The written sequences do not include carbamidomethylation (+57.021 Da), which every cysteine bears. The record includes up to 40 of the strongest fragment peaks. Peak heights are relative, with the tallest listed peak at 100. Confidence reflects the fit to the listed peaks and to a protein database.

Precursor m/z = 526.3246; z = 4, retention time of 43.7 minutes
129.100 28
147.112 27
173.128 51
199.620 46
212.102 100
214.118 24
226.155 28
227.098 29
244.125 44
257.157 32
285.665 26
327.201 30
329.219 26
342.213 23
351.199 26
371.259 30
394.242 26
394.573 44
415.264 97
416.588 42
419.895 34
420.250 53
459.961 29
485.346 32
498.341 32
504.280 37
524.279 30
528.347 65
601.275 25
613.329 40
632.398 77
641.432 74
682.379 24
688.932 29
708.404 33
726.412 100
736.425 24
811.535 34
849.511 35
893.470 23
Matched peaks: [(147.112, "y1"), (173.128, "a2"), (199.620, "y3-NH3 2+"), (214.118, "internal GGV"), (327.201, "internal GGVL"), (415.264, "y3"), (524.279, "internal PNIQA"), (528.347, "y4"), (641.432, "y5"), (688.932, "y12 2+"), (708.404, "b8-H2O"), (726.412, "b8"), (811.535, "y7")]
Candidate: VTIAQGGVLPNIQAVLLPK[Carbamyl]K, 0.40; or none of these, 0.60
Precursor neutral mass: 2101.269 Da

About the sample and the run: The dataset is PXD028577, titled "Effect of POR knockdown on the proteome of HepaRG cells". The sample comes from Homo sapiens. Proteomic effects of CRISPR/Cas9-mediated POR knockdown in the human hepatic cell line HepaRG were studied. Two independent POR knockdown lines were compared with a vector control line using label-free LC-MS/MS, with three biological replicates each. The sample: strain: HepaRG; material: differentiated HepaRG cells; genotype: vector control. Proteolysis was carried out with trypsin. Measured on 6550 iFunnel Q-TOF LC/MS.